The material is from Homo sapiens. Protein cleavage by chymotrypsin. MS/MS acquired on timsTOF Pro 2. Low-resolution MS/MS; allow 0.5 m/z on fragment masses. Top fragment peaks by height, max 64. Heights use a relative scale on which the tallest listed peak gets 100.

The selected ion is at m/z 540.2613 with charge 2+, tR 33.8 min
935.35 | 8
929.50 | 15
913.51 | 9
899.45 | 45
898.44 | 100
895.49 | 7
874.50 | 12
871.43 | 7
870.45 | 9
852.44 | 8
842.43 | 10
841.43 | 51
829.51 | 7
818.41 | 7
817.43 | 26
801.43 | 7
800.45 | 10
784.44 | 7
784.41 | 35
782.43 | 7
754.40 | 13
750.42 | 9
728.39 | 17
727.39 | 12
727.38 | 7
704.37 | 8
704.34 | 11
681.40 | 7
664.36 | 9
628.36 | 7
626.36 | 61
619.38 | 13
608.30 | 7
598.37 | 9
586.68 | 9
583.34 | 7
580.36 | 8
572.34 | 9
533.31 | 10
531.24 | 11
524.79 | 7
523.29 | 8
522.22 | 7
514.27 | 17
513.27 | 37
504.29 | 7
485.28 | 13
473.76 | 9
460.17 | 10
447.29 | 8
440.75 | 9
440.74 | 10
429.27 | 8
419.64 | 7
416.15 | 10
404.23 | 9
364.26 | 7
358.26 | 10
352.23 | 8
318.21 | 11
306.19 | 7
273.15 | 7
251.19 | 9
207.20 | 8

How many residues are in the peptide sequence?
10 residues long.

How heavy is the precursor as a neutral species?
Evaluating 2 × (m/z − 1.00728) gives 1078.508 Da.

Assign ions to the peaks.
* 358.26 = b_3-H2O
* 485.28 = a_4
* 513.27 = b_4
* 531.24 = parent-H2O^2
* 598.37 = a_5
* 608.30 = b_5-H2O
* 626.36 = b_5
* 704.34 = y_7
* 727.39 = b_6
* 784.41 = b_7
* 817.43 = y_8
* 818.41 = y_8 13C
* 841.43 = b_8
* 842.43 = b_8 13C
* 870.45 = a_9
* 898.44 = b_9
* 899.45 = b_9 13C

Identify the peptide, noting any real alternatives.
DFLHLTGGGY - 0.99

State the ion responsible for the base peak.
Peak at m/z 898.44, assigned b_9: the first 9 residues (DFLHLTGGG), charge 1+.

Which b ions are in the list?
b4, b5, b6, b7, b8 and b9.

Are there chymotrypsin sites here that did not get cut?
3 altogether: after F2, L3 and L5.

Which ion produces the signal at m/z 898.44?
Assignment for m/z 898.44: b_9, i.e. the first 9 residues (DFLHLTGGG), charge 1+.